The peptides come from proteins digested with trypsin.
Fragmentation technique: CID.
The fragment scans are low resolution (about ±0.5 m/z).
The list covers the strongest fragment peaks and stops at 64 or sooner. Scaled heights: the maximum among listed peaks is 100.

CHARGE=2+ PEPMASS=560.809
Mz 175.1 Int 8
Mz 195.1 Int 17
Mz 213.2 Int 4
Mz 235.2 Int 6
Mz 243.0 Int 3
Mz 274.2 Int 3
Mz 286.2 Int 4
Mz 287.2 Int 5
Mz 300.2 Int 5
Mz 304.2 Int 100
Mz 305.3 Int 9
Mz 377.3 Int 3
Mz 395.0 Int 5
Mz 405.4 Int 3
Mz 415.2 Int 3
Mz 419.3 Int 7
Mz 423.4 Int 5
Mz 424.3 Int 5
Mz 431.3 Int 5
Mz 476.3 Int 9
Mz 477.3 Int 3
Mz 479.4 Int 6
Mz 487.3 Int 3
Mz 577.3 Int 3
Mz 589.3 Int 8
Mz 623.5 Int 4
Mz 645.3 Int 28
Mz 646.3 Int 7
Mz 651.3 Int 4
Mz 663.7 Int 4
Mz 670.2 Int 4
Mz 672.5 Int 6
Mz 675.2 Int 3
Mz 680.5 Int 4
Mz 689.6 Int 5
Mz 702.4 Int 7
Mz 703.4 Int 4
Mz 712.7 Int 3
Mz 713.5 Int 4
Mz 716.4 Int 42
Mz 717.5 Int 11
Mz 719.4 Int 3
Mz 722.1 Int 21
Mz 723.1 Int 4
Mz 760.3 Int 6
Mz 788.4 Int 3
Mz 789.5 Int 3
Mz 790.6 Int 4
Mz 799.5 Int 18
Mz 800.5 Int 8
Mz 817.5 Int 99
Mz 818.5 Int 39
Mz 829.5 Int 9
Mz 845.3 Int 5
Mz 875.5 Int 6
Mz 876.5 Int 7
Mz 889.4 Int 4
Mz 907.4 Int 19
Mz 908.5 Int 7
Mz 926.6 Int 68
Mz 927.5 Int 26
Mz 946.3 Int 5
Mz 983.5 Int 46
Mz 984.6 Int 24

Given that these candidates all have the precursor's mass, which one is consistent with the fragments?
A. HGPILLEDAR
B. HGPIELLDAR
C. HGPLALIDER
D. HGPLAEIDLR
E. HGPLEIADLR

C = HGPLALIDER. Counting the matched b and y ions gives 11 for A, 11 for B, 16 for C, 11 for D and 9 for E.

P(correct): 0.99
Interpreted peaks: y(1) 175.1 | b(2) 195.1 | b(3)-18 274.2 | y(2)-17 287.2 | y(2) 304.2 | a(4) 377.3 | y(7)(2+) 415.2 | y(3) 419.3 | b(5) 476.3 | b(5) iso1 477.3 | b(6) 589.3 | y(5) 645.3 | y(5) iso1 646.3 | b(7) 702.4 | b(7) iso1 703.4 | y(6) 716.4 | y(6) iso1 717.5 | b(8)-18 799.5 | b(8)-18 iso1 800.5 | b(8) 817.5 | b(8) iso1 818.5 | y(7) 829.5 | y(8) 926.6 | y(8) iso1 927.5 | y(9) 983.5 | y(9) iso1 984.6